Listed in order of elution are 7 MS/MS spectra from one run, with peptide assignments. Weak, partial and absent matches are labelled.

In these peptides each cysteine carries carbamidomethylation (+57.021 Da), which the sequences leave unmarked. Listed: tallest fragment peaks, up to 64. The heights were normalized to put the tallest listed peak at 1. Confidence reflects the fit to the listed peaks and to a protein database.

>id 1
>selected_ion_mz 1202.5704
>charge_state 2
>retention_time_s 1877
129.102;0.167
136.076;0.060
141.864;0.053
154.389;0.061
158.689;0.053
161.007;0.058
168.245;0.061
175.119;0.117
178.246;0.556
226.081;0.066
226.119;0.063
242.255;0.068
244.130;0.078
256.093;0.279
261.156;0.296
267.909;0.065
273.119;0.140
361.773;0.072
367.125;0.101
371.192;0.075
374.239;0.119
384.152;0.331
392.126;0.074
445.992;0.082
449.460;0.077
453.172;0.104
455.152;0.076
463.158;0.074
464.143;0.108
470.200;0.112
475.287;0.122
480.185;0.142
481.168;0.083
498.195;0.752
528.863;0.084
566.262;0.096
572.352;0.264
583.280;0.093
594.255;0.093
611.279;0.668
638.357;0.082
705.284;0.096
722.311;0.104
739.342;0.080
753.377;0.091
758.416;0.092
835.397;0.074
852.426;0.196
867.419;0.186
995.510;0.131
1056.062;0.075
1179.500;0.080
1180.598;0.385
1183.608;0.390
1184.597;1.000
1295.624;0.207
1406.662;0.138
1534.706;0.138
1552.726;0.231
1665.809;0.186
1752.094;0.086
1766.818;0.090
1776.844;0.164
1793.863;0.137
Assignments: 261.156: y_2; 374.239: y_3; 475.287: y_4; 638.357: y_5; 753.377: y_6; 867.419: y_7; 995.510: y_8; 1180.598: y_10; 1295.624: y_11; 1552.726: y_13; 1665.809: y_14; 1793.863: y_15; 256.093: b_2; 384.152: b_3; 498.195: b_4; 611.279: b_5; 739.342: b_6; 852.426: b_7; 1766.818: b_15; 129.102: y_1-H2O; 244.130: y_2-NH3; 1406.662: y_12-NH3; 1534.706: y_13-H2O; 1776.844: y_15-NH3; 367.125: b_3-NH3; 480.185: b_4-H2O; 481.168: b_4-NH3; 594.255: b_5-NH3; 722.311: b_6-NH3; 835.397: b_7-NH3; 470.200: a_4; 583.280: a_5; 371.192: internal QIE; 136.076: immonium Y
Candidate peptides:
#1 (+26.02)-DNQNIQIEQDGQKNDYTLNK (prob. 0.55)
#2 none of these (prob. 0.45)

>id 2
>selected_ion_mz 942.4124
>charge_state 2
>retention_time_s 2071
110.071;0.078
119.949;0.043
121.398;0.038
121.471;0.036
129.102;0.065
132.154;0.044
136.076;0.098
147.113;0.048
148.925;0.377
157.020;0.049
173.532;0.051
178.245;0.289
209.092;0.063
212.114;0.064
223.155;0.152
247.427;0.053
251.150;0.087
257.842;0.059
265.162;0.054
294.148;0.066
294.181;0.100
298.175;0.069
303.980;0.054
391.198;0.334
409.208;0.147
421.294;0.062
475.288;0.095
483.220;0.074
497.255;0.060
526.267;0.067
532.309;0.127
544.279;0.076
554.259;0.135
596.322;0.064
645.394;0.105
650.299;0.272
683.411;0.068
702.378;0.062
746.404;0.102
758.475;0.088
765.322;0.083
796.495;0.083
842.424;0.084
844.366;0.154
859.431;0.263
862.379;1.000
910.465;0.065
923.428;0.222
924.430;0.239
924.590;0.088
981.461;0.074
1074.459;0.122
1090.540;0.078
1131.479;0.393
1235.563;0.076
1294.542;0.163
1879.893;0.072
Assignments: 147.113: y_1; 650.299: y_6; 765.322: y_7; 862.379: y_8; 1074.459: y_10; 1131.479: y_11; 1294.542: y_12; 129.102: y_1-H2O; 844.366: y_8-H2O; 209.092: b_2-H2O; 409.208: b_4-H2O; 298.175: internal PLS; 136.076: immonium Y
Candidate peptides:
#1 EPLSYYGPDPN(+0.98)GEETSK (prob. 0.90)
Calculated monoisotopic mass: 1882.8109 Da

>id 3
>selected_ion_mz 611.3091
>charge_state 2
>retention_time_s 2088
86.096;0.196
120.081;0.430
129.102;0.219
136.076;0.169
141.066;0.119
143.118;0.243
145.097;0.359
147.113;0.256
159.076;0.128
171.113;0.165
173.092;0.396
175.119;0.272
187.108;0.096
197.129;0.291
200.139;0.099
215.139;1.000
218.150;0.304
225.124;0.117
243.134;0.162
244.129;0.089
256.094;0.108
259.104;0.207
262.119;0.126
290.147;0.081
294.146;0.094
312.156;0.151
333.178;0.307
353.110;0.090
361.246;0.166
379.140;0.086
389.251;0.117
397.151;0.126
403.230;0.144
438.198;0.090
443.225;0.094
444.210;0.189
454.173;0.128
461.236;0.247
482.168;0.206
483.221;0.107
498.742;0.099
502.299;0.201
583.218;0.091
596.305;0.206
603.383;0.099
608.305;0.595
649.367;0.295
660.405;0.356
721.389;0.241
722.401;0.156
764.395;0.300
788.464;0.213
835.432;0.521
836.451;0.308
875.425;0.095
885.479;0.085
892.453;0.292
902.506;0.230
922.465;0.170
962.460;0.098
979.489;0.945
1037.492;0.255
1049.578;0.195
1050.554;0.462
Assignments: 147.113: y_1; 218.150: y_2; 333.178: y_3; 461.236: y_4; 608.305: y_5; 721.389: y_6; 835.432: y_7; 892.453: y_8; 979.489: y_9; 243.134: b_2; 129.102: y_1-H2O; 200.139: y_2-H2O; 443.225: y_4-H2O; 444.210: y_4-NH3; 875.425: y_8-NH3; 962.460: y_9-NH3; 225.124: b_2-H2O; 312.156: b_3-H2O; 483.221: b_5-H2O; 596.305: b_6-H2O; 215.139: a_2; 259.104: internal SGN; 86.096: immonium L/I; 120.081: immonium F
Candidate peptides:
#1 ELSGNLFQN(+0.98)AK (prob. 0.99)
Calculated monoisotopic mass: 1220.6037 Da

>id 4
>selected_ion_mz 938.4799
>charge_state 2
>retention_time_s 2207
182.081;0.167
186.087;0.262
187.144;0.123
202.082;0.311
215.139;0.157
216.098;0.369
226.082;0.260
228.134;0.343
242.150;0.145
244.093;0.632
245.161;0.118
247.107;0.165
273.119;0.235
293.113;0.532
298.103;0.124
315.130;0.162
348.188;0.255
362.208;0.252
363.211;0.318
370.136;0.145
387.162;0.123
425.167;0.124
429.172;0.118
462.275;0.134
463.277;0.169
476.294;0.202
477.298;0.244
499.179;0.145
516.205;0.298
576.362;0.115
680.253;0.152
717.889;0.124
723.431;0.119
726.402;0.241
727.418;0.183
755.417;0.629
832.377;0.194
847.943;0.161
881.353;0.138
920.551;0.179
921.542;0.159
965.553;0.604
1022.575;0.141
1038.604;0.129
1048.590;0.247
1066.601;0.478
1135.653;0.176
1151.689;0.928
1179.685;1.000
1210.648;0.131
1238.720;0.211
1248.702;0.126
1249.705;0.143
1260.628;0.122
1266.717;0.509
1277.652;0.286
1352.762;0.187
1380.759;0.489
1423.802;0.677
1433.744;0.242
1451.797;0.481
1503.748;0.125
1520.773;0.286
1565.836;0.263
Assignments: 182.081: y_1; 425.167: y_3; 1277.652: y_11; 1433.744: y_13; 1520.773: y_14; 228.134: b_3; 755.417: b_8; 965.553: b_10; 1066.601: b_11; 1179.685: b_12; 1266.717: b_13; 1380.759: b_14; 1451.797: b_15; 726.402: b_15++; 1565.836: b_16; 847.943: b_17++; 293.113: y_2-H2O; 680.253: y_6-NH3; 1260.628: y_11-NH3; 1503.748: y_14-NH3; 1048.590: b_11-H2O; 1248.702: b_13-H2O; 717.889: b_15-NH3++; 727.418: a_8; 1038.604: a_11; 1151.689: a_12; 1238.720: a_13; 1352.762: a_14; 1423.802: a_15; 186.087: internal NA; 187.144: internal IT-CO; 202.082: internal SN; 215.139: internal IT; 216.098: internal QS; 226.082: internal NE-H2O; 242.150: internal LQ; 244.093: internal NE; 273.119: internal QSG; 315.130: internal ANE; 387.162: internal SNAN; 429.172: internal NANE; 1249.705: b_13-H2O isotope
Candidate peptides:
#1 GGLQSGVRPITISNANEY (prob. 0.99)
Calculated monoisotopic mass: 1874.9486 Da

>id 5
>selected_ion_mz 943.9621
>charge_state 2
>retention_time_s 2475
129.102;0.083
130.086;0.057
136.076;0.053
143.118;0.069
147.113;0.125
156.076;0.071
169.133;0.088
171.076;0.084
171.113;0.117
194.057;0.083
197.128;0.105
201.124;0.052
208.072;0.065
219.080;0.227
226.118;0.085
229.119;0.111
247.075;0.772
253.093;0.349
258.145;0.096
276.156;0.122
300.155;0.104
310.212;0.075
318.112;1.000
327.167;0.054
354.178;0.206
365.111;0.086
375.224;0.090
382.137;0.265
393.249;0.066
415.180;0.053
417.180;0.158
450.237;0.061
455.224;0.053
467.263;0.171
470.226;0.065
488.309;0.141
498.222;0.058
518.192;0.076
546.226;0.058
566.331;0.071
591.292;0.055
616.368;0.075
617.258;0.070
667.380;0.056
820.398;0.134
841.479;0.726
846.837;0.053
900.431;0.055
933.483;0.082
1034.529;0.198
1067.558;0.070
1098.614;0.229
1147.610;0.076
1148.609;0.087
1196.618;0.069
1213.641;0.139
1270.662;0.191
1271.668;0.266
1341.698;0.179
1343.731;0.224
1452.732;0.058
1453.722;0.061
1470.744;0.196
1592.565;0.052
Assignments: 147.113: y_1; 276.156: y_2; 375.224: y_3; 488.309: y_4; 616.368: y_5; 841.479: y_7; 1098.614: y_10; 1213.641: y_11; 1270.662: y_12; 1341.698: y_13; 1470.744: y_14; 247.075: b_2; 318.112: b_3; 417.180: b_4; 546.226: b_5; 617.258: b_6; 129.102: y_1-H2O; 130.086: y_1-NH3; 258.145: y_2-H2O; 1196.618: y_11-NH3; 1452.732: y_14-H2O; 1453.722: y_14-NH3; 219.080: a_2; 143.118: internal AV-CO; 171.113: internal AV; 201.124: internal VT; 226.118: internal PQ; 229.119: internal VE; 300.155: internal AVE; 327.167: internal TPQ; 354.178: internal PQQ; 455.224: internal TPQQ; 467.263: internal PQQL; 566.331: internal PQQLV; 1271.668: y_12 isotope
Candidate peptides:
#1 DMAVEAGN(+0.98)GVTPQQLVEK (prob. 0.99)
Calculated monoisotopic mass: 1885.9091 Da

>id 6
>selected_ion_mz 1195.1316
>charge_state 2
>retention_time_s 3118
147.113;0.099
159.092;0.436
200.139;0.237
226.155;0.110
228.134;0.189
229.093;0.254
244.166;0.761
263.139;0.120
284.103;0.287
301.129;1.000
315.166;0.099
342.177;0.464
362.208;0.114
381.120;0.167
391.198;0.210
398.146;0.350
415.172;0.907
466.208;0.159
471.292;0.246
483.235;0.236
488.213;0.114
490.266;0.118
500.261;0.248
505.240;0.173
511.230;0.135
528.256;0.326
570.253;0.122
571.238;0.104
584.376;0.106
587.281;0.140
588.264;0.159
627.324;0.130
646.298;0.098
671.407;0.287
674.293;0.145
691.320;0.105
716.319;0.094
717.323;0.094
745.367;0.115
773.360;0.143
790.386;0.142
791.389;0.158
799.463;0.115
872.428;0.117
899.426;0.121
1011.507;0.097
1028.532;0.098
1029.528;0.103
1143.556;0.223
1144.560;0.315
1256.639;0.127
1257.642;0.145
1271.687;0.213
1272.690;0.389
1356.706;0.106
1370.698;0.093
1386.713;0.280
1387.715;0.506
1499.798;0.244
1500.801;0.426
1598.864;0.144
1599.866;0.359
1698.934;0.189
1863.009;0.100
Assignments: none made
Candidate peptides: no confident match

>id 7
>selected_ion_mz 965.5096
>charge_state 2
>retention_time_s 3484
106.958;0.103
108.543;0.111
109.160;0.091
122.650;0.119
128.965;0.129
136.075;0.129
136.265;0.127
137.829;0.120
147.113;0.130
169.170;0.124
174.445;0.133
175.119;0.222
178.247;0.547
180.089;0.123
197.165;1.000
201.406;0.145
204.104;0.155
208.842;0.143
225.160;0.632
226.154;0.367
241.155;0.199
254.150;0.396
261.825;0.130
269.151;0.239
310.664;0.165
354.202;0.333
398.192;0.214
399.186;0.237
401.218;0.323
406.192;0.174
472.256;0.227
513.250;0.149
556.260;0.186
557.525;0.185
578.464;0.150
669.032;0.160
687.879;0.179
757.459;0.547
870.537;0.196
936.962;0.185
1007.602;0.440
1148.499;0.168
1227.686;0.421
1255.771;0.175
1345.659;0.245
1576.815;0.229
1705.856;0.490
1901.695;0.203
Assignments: 175.119: y_1; 757.459: y_6; 870.537: y_7; 1007.602: y_8; 1227.686: y_10; 687.879: y_11++; 1576.815: y_13; 1705.856: y_14; 225.160: b_2; 354.202: b_3; 556.260: b_5; 197.165: a_2; 136.075: immonium Y
Candidate peptides:
#1 (+26.02)-VVESDFGYHIIQLIDR (prob. 0.80)
#2 none of these (prob. 0.20)

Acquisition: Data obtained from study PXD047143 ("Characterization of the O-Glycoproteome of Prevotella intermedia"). The sample under study is from Prevotella intermedia ATCC 25611 = DSM 20706. Conditions of this sample: strain: ATCC 25611. Cleavage enzyme: trypsin. Measured on Orbitrap Fusion Lumos.